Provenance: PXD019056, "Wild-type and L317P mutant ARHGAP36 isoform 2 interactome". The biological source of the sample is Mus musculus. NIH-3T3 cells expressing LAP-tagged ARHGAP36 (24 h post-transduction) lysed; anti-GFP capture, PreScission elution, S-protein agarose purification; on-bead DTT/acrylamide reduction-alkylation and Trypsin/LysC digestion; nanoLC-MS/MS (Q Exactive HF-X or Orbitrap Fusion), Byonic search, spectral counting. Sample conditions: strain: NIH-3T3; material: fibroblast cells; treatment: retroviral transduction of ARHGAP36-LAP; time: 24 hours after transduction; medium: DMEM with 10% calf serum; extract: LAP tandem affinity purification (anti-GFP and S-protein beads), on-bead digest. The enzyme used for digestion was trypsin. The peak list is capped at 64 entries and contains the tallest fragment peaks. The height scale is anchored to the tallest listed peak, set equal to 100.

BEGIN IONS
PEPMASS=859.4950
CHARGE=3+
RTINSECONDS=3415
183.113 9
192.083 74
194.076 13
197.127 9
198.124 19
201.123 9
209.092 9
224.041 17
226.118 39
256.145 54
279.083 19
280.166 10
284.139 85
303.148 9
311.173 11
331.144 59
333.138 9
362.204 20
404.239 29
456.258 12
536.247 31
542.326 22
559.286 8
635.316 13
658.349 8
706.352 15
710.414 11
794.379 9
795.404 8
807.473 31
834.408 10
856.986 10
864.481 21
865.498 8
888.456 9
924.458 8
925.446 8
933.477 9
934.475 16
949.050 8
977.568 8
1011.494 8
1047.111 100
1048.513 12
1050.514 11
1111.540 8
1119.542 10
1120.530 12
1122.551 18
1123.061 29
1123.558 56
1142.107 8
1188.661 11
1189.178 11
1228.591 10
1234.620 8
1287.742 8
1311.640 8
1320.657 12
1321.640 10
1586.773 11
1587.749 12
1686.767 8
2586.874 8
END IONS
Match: VTPWPVALPRPTAAAALGPPAPVQAK
Reliability: 90%
Mods: none
Monoisotopic mass: 2575.4639 Da
Bonds covered: 9 of 25
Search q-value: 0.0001
Source protein: Fibulin-2 (Fbln2, P37889)
Residues: 238-263
Taxon: Mus musculus
Stretches of unproven order: V1-T2, P3-W4, P5-V6, A7-L8, P9-A16, P20-A21, P22-K26
Peak annotations:
183.113 b2-H2O
201.123 b2
280.166 b3-H2O
404.239 y8²⁺
542.326 y5
710.414 y7
807.473 y8
856.986 b17²⁺
864.481 b8
949.050 y20²⁺
977.568 y10
1047.111 y22²⁺
1188.661 y24²⁺